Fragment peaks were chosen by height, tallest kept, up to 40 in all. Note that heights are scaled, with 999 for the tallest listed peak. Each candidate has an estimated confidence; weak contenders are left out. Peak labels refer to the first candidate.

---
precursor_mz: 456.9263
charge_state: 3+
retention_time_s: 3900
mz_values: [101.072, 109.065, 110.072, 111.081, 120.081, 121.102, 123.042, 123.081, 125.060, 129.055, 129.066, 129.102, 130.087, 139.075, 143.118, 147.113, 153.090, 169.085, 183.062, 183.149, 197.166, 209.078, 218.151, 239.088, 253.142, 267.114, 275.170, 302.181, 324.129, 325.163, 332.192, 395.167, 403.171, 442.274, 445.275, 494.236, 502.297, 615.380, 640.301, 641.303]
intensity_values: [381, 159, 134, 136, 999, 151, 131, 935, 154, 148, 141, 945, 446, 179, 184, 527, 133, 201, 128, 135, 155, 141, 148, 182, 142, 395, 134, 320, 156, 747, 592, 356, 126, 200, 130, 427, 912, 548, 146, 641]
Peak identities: 147.113 = y1+, 218.151 = y2+, 275.170 = y3+, 332.192 = y4+, 445.275 = y5+, 502.297 = y6+, 615.380 = y7+, 324.129 = b3+, 395.167 = b4+, 494.236 = b5+, 641.303 = b6+, 129.102 = y1-H2O+, 130.087 = y1-NH3+, 101.072 = internal-GA-CO, 129.066 = internal-GA, 110.072 = immonium H, 120.081 = immonium F
Leading candidate: EHGAVFLIGIGGAK [firm, 98%]
Theoretical neutral mass: 1367.7561 Da
Explained intensity: 59%
Cleavages seen: 11 of 13
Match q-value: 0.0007
Protein's organism: Phaeodactylum tricornutum

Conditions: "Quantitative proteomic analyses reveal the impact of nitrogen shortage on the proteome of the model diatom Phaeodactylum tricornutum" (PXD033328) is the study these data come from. The sample material stems from Phaeodactylum tricornutum. The study provides a reference proteome of the model diatom Phaeodactylum tricornutum under nitrogen shortage. Cells were grown for 7 days in triplicate flasks in nitrogen-rich (10N10P) or nitrate-free (00N10P) artificial seawater medium, and proteomes were compared by label-free quantitative proteomics. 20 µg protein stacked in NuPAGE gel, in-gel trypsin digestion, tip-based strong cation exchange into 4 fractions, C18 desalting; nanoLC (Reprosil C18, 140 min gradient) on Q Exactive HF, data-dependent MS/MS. Conditions of this sample: strain: Pt1 CCMP2561; material: cells; time: 7 days. The digestion used trypsin. Which instrument and fragmentation? Q Exactive HF and HCD.